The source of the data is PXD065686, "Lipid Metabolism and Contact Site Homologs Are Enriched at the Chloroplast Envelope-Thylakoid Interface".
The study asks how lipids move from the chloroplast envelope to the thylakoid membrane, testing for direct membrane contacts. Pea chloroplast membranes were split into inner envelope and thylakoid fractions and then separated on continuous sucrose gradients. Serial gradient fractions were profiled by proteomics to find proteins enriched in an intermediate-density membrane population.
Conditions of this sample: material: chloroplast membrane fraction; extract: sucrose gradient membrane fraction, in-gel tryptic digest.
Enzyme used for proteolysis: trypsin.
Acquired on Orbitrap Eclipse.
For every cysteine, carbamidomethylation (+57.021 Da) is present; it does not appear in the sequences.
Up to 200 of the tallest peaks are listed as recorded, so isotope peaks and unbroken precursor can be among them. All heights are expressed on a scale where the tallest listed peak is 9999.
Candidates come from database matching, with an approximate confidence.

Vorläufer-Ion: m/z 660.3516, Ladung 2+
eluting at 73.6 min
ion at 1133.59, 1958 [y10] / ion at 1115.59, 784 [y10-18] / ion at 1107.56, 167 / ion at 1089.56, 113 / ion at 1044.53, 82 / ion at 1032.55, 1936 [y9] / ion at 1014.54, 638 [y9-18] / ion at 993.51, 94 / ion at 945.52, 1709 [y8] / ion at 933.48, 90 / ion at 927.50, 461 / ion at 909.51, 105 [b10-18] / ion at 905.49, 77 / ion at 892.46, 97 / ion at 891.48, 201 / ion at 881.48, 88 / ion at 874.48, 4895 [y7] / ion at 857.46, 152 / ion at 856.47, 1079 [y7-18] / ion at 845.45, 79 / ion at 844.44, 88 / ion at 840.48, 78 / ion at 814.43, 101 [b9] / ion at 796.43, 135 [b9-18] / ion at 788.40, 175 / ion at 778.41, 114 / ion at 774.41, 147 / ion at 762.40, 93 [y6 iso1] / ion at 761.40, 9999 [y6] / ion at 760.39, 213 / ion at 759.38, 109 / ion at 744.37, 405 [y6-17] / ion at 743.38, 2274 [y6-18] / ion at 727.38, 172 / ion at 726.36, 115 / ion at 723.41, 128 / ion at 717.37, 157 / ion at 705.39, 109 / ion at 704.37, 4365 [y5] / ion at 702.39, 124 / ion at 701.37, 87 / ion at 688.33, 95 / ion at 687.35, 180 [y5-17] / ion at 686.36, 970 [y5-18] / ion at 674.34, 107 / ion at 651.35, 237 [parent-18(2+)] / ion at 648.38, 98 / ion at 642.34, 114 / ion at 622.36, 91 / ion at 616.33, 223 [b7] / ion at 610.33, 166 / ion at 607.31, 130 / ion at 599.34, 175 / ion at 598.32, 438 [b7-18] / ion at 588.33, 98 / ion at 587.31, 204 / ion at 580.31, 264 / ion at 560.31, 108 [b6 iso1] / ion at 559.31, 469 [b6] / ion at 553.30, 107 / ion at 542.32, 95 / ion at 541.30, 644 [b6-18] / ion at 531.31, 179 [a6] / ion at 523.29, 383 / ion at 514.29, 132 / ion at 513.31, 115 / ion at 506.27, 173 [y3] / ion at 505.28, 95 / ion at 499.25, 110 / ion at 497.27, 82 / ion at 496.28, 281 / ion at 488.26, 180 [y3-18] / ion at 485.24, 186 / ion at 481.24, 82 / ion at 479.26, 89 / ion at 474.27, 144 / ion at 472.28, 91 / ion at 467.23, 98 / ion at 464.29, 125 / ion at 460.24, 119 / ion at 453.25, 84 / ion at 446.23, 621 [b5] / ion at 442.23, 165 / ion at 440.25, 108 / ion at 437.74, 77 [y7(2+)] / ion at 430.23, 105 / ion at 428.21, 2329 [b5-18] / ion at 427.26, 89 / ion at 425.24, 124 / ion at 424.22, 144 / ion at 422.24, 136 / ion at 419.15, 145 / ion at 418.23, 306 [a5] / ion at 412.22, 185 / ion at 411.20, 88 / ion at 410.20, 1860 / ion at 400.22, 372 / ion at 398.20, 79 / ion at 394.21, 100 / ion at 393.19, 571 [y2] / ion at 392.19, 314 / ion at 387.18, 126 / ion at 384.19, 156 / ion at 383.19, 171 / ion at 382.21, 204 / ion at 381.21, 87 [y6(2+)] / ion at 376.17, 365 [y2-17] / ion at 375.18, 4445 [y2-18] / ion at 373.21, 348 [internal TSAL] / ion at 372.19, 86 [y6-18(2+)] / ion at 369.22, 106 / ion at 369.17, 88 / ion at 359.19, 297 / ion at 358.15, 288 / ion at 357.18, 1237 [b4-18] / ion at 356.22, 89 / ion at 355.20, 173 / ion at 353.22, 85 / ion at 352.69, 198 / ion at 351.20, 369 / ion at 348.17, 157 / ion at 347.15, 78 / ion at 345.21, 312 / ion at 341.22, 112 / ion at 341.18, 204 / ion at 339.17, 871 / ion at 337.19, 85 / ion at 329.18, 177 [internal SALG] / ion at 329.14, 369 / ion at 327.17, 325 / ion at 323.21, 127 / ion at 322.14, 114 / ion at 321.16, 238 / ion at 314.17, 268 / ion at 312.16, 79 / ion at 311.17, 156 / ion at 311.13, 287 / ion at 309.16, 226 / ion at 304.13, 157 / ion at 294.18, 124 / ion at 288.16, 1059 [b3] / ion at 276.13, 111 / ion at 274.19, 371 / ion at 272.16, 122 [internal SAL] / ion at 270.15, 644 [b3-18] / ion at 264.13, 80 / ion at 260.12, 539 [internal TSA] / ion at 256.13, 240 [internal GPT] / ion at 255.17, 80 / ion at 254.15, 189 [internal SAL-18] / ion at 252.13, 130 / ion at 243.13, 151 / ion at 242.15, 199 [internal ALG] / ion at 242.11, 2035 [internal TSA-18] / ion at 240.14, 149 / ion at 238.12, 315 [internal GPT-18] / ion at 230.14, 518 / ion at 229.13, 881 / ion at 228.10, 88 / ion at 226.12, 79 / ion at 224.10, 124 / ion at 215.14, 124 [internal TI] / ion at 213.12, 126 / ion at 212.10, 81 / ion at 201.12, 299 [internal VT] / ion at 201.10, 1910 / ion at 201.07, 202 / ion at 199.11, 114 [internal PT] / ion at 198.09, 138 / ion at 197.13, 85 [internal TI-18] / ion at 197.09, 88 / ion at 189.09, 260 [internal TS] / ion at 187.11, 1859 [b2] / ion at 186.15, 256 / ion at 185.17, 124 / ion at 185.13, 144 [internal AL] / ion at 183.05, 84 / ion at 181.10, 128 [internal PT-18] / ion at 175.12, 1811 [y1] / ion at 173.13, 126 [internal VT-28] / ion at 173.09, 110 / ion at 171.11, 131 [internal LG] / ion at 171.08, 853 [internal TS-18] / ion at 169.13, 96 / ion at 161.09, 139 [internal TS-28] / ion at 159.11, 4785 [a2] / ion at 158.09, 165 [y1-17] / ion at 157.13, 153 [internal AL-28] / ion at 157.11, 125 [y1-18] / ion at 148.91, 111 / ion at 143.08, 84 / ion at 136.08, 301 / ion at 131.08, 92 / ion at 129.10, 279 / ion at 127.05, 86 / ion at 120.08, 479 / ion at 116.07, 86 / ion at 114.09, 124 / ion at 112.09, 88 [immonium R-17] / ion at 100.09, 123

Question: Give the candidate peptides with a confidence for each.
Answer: SVTSALGPTIW[Dioxidation]R
Reliability: 90%

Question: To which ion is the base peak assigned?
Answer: The identity of the m/z 761.40 peak is y6: the last 6 residues (GPTIWR), charge 1+.

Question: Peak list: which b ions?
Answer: b2, b3, b5, b6, b7 and b9.

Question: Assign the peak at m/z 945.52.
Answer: What appears at m/z 945.52 is y8, namely the last 8 residues (ALGPTIWR), charge 1+.